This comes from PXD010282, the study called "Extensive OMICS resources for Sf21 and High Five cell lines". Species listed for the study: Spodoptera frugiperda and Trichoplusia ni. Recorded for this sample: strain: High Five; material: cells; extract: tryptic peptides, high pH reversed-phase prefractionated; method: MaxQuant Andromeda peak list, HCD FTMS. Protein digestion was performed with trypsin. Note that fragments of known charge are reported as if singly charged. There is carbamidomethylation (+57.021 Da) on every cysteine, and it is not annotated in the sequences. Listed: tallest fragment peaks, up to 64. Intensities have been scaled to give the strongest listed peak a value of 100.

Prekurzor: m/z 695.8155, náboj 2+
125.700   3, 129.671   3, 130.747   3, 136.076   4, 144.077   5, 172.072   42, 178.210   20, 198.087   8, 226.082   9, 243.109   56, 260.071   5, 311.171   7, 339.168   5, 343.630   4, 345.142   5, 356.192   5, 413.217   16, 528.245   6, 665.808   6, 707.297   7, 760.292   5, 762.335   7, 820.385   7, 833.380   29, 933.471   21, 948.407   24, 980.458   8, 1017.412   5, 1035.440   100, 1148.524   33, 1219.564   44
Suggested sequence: [Carbamyl]-QALSDASFDHEK
Conf.: leaning
Other candidates: nothing close
Precursor neutral mass: 1389.616 Da
Labelled peaks:
  413.217 y3 +HEK
  528.245 y4 +D
  762.335 y6 +SF
  833.380 y7 +A
  948.407 y8 +D
  1035.440 y9 +S
  1148.524 y10 +L
  1219.564 y11 +A
  172.072 b1 +[Carbamyl]-Q
  243.109 b2 +A
  356.192 b3 +L
  226.082 b2-17
  339.168 b3-17
  144.077 a1